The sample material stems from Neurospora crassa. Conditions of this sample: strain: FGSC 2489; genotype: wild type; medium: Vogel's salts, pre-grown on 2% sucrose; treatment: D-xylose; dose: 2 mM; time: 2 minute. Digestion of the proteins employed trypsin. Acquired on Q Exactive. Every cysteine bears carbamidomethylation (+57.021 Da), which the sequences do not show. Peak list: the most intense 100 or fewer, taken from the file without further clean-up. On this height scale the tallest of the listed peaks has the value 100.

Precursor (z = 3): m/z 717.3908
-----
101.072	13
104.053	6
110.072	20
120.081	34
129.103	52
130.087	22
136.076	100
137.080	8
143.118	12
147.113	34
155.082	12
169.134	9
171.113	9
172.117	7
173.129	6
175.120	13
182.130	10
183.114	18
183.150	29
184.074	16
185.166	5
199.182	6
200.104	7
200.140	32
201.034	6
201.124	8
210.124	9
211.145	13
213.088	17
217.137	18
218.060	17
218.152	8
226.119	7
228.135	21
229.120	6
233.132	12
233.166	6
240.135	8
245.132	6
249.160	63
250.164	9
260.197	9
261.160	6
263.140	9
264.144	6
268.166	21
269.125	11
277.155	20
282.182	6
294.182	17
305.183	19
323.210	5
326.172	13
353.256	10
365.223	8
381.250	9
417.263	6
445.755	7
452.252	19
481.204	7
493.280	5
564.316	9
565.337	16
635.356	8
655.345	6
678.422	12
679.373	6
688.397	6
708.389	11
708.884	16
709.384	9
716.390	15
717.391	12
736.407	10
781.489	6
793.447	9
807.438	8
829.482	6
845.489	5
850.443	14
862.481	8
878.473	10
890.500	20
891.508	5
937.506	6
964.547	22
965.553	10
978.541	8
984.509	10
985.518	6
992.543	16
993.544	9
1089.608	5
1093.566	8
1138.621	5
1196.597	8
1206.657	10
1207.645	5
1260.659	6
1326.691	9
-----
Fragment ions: 147.113 y1 +K; 218.152 y2 +A; 305.183 y3 +S; 452.252 y4 +F; 565.337 y5 +L; 678.422 y6 +I; 793.447 y7 +D; 890.500 y8 +P; 445.755 y8++; 807.438 y15++; 937.506 y17++ +LF; 277.155 b2 +YL; 992.543 b8; 1089.608 b9 +P; 1260.659 b11 +GN; 129.103 y1-H2O; 130.087 y1-NH3; 200.140 y2-H2O; 201.124 y2-NH3; 249.160 a2; 964.547 a8; 717.391 precursor+++; 226.119 internal-APG; 269.125 internal-PGN; 326.172 internal-PDI; 417.263 internal-LFR; 481.204 internal-PGNPD; 104.053 Imm-M; 120.081 Imm-F; 136.076 Imm-Y; 137.080 Imm-Y 13C; 250.164 a2 13C; 891.508 y8 13C; 965.553 a8 13C; 993.544 b8 13C
Proposed sequence: YLLFRPMAPGNPDILFSAK
Estimated confidence: 0.99
PTMs: none | Chemical formula: C102H156N24O25S | Theoretical neutral mass: 2149.1394 Da | Share of listed intensity explained: 49%